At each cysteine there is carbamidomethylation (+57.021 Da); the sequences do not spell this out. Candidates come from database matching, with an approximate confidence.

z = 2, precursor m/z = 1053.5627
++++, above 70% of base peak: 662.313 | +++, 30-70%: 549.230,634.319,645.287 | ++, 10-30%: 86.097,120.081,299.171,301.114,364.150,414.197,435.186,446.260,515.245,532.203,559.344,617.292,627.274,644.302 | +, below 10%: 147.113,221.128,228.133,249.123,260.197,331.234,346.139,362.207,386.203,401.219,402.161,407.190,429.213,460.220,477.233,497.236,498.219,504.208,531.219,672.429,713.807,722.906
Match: FTDANIPQAYEALILDALK
Assignment confidence: very high, 99%
Elemental formula: C97H152N22O30; Calculated mass: 2105.1045 Da; Mass error: +3.0 ppm; Intensity explained: 83%; Bond coverage: 11 of 18; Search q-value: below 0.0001; Taxon: Cryptococcus neoformans; Observed mass: 2105.111 Da
Explained peaks: 662.313 b6, 549.230 b5, 645.287 b6-NH3, 634.319 a6, 644.302 b6-H2O, 532.203 b5-NH3, 559.344 y5, 435.186 b4, 301.114 int DAN, 86.097 Imm-L/I, 364.150 b3, 120.081 Imm-F, 414.197 int DANI, 446.260 y4, 299.171 int ANI, 402.161 int TDAN, 249.123 b2, 672.429 y6, 722.906 y13++, 147.113 y1, 260.197 y2, 331.234 y3, 346.139 b3-H2O, 221.128 a2, 460.220 int PQAY, 228.133 int NI, 477.233 int YEAL, 407.190 a4, 531.219 b5-H2O

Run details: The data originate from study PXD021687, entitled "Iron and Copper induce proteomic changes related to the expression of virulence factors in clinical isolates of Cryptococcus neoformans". Sample organism: Cryptococcus neoformans VNI. Sample conditions: strain: clinical isolate 2807 (VNI); material: cytoplasmic protein extract of yeast cells; medium: minimal medium. Digest: trypsin. The spectra were recorded on Q Exactive HF.